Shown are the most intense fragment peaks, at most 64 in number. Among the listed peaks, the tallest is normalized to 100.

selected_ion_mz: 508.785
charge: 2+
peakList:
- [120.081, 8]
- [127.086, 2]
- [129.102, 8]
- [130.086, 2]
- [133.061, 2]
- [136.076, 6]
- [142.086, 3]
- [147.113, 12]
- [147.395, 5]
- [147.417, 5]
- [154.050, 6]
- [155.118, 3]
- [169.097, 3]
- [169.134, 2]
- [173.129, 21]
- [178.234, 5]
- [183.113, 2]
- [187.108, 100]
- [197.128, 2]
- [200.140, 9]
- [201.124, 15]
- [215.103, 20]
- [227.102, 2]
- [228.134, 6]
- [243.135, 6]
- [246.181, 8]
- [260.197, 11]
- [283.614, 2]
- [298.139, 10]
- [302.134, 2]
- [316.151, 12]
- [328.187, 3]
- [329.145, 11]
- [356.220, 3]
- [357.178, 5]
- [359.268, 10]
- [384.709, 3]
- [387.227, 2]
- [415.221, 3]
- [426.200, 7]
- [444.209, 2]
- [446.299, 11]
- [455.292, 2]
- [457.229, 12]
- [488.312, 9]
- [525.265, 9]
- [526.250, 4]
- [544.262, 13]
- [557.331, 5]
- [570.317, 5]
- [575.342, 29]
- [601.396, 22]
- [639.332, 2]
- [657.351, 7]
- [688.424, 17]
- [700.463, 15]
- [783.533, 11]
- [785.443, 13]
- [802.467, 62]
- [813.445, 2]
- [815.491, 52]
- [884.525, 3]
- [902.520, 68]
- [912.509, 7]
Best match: DVNIESVIK, 50%; alternatively DVNLESVIK, 50%
I/L variants: identical fragment masses.
Observed mass: 1015.555 Da
Peak annotations for the first candidate:
mz,ion
129.102,y1-H2O
130.086,y1-NH3
147.113,y1
187.108,a2
200.140,NI-CO internal
215.103,b2
228.134,NI internal
243.135,IE internal
260.197,y2
298.139,ESV-H2O internal
316.151,ESV internal
329.145,b3
357.178,NIE internal
359.268,y3
444.209,NIES internal
446.299,y4
557.331,y5-H2O
575.342,y5
688.424,y6
785.443,y7-NH3
802.467,y7

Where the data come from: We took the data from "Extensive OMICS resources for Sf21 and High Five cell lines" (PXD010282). Organisms in this study: Spodoptera frugiperda and Trichoplusia ni. Sample details: strain: High Five; material: cells; extract: tryptic peptides, high pH reversed-phase prefractionated; method: MaxQuant Andromeda peak list, HCD FTMS. Digestion was done with trypsin. These are deconvoluted peaks, so an ion of higher charge, the precursor included, can appear at its 1+ m/z.